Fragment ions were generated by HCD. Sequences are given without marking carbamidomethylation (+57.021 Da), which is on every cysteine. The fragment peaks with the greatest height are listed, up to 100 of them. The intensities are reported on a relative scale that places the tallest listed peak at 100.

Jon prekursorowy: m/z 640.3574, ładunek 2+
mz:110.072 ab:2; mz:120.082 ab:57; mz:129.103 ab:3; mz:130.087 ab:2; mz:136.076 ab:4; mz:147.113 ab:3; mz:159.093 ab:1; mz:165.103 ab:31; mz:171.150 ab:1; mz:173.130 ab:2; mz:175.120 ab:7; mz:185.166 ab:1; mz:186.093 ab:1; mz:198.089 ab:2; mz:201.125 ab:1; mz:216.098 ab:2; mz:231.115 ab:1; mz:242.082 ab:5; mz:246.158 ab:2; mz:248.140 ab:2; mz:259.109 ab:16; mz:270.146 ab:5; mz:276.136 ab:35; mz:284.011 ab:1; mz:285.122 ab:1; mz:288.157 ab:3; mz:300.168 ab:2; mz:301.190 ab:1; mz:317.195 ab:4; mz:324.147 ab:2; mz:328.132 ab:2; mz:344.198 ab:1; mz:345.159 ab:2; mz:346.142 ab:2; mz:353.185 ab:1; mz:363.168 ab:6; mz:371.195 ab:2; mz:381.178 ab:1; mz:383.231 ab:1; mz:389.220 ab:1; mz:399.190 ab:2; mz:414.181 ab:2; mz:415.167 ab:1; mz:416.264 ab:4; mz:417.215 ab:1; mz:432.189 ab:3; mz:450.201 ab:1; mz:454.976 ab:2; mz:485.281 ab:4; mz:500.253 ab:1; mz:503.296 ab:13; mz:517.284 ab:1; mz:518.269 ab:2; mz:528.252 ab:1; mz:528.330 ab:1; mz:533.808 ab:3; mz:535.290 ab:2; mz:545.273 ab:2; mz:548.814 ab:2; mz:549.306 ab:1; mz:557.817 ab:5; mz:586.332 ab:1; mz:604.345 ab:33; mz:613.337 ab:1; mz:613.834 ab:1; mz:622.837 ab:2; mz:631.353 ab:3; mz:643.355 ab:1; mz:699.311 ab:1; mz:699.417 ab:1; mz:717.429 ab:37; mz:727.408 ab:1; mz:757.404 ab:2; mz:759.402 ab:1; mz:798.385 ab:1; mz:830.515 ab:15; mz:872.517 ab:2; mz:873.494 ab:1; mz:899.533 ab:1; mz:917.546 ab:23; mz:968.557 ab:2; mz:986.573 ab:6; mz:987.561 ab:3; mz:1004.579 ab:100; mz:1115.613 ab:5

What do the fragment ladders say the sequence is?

Neutral mass 1278.700 Da (precursor m/z 640.3574, 2+).

We read the y series from the C-terminus, starting from water plus a proton (19.018):
y1 175.120: +156.102 = R
y2 246.158: +71.038 = A
y3 317.195: +71.037 = A
y4 416.264: +99.069 = V
y5 503.296: +87.032 = S
y6 604.345: +101.049 = T
y7 717.429: +113.084 = L/I
y8 830.515: +113.086 = L/I
y9 917.546: +87.031 = S
y10 1004.579: +87.033 = S
Intact peptide (MH+) less the final y ion: 275.13 = a gap that may be F + Q, or K + M(+15.99) (this step gives no order)

b-ion ladder, read starting at the N-terminus, from a single proton (1.007):
b2 276.136: +275.129 = a gap that may be F + Q, or K + M(+15.99) (this step gives no order)
b3 363.168: +87.032 = S
b4 450.201: +87.033 = S

From these steps alone: <275.129>SSLLTSVAAR. Each L may be isoleucine.

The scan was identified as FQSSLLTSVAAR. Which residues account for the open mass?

275.129: FQ, 275.127 by calculation
Total: 1278.693 Da calculated, 1278.700 Da from the precursor.

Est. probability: 0.99
Explained peaks: 1004.579: y10 | 120.082: Imm-F | 717.429: y7 | 276.136: b2 | 604.345: y6 | 917.546: y9 | 259.109: b2-NH3 | 830.515: y8 | 503.296: y5 | 175.120: y1 | 363.168: b3 | 986.573: y10-H2O | 1115.613: y11-NH3 | 557.817: y11-H2O 2+ | 270.146: int SSL-H2O | 317.195: y3 | 485.281: y5-H2O | 416.264: y4 | 432.189: b4-H2O | 288.157: int SSL | 987.561: y10-NH3 | 631.353: p-H2O 2+ | 248.140: a2 | 216.098: int QS | 345.159: b3-H2O | 545.273: b5-H2O | 198.089: int QS-H2O | 173.130: int SL-CO | 346.142: b3-NH3 | 300.168: y3-NH3 | 246.158: y2 | 201.125: int SL | 699.417: y7-H2O | 759.402: b7-H2O | 586.332: y6-H2O | 899.533: y9-H2O | 450.201: b4